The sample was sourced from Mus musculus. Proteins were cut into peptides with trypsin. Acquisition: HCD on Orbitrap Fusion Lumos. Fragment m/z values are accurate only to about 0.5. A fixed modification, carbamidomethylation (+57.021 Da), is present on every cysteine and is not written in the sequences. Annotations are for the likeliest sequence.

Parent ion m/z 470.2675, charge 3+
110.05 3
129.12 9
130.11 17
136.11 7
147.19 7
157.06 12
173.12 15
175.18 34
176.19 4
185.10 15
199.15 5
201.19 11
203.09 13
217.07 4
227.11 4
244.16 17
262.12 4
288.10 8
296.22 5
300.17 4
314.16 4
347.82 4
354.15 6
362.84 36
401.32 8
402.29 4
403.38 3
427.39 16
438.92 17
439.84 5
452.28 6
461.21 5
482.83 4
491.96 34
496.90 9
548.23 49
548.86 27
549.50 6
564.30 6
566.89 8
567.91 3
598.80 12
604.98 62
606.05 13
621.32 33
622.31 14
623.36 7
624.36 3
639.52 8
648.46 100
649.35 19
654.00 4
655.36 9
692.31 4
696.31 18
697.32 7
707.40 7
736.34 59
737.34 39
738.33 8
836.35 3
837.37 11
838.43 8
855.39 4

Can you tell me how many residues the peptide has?
Residues: 12.

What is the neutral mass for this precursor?
The neutral mass is 1407.781 Da, from (m/z − 1.00728) × 3.

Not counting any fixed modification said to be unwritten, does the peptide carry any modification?
Modifications to report: none.

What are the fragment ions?
* 173.12 = a2
* 175.18 = y1
* 201.19 = b2
* 296.22 = b3-H2O
* 362.84 = y6++
* 427.39 = b4 or y7++
* 491.96 = y8++
* 548.23 = y9++
* 604.98 = y10++
* 639.52 = y11-H2O++
* 648.46 = y11++

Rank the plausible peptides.
ISILEEPPRAQR (prob. 0.99)